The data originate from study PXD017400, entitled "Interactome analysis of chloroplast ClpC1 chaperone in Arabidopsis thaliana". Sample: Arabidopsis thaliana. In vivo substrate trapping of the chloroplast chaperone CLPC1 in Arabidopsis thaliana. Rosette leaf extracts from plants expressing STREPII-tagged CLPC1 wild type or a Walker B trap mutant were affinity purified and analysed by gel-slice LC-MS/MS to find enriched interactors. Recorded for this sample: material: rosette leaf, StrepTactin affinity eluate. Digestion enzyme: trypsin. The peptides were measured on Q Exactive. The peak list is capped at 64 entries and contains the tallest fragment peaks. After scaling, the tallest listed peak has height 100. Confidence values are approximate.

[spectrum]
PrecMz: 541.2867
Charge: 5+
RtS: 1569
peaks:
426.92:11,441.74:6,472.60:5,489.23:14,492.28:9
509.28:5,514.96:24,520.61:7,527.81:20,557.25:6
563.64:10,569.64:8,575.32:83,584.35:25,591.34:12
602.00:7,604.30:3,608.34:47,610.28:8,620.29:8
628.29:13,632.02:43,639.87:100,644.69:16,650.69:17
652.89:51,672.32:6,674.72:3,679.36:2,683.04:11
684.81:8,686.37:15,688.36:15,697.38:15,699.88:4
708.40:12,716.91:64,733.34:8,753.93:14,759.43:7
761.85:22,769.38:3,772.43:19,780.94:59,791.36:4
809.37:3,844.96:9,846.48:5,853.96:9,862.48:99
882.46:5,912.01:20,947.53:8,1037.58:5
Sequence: EKSETAYAVYQQHLSNRPVNVLR (prob. 0.90)
Mods: none
Calculated monoisotopic mass: 2701.3936 Da
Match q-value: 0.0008
Stretches of unproven order: E1-A6, S15-R23
Assigned peaks:
ion	m/z
y9^2	527.81
b5-H2O	557.25
y14^3	575.32
y10^2	584.35
y15^3	608.34
b6-H2O	628.29
y16^3	632.02
y11^2	652.89
y17^3	686.37
y12-NH3^2	708.40
y12^2	716.91
y13-NH3^2	772.43
y13^2	780.94
b7-H2O	791.36
b7	809.37
y14-NH3^2	853.96
y14^2	862.48
y15^2	912.01
y16^2	947.53
y9-NH3	1037.58